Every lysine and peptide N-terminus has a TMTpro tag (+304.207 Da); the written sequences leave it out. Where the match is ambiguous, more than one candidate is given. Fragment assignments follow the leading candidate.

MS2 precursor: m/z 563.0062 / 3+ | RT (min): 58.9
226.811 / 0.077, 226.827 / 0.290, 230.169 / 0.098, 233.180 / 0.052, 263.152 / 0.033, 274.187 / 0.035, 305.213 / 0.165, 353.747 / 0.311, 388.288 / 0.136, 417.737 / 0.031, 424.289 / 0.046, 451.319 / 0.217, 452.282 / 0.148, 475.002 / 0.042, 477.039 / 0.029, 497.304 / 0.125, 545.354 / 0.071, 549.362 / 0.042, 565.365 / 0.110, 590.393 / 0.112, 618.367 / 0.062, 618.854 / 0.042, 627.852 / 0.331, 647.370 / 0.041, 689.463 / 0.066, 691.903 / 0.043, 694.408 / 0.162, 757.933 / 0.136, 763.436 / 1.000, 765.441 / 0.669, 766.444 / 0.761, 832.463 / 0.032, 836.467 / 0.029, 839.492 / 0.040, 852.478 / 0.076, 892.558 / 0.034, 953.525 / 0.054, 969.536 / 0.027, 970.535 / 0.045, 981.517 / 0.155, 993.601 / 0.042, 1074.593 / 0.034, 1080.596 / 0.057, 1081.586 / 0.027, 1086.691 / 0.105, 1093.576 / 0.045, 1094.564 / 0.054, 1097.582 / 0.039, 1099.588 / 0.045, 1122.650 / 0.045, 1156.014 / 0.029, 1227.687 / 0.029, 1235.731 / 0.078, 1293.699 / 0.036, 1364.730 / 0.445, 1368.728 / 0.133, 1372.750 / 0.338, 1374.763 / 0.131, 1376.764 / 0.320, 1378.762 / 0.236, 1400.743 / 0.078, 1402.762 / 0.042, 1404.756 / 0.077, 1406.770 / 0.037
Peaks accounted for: intact tag 305.213; y3++ 353.747; a1 424.289; y1 451.319; b1 452.282; y6++ 497.304; b2 565.365; y2-NH3 590.393; y8++ 618.367; b8++ 618.854; y3-NH3 689.463; b3 694.408; b5 852.478; y5 892.558; a6 953.525; b6 981.517; y6 993.601; b7 1080.596; y7 1122.650; y8 1235.731
Proposed peptide: FLETGEVRK
Estimated probability: 0.99
Modifications: only the fixed ones | Theoretical neutral mass: 1685.9962 Da | Error: +0.4 ppm | Explained intensity: 25%

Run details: Organism of origin: Bdellovibrio bacteriovorus HD100. Protease: trypsin. What were the spectra measured on? Orbitrap Fusion Lumos.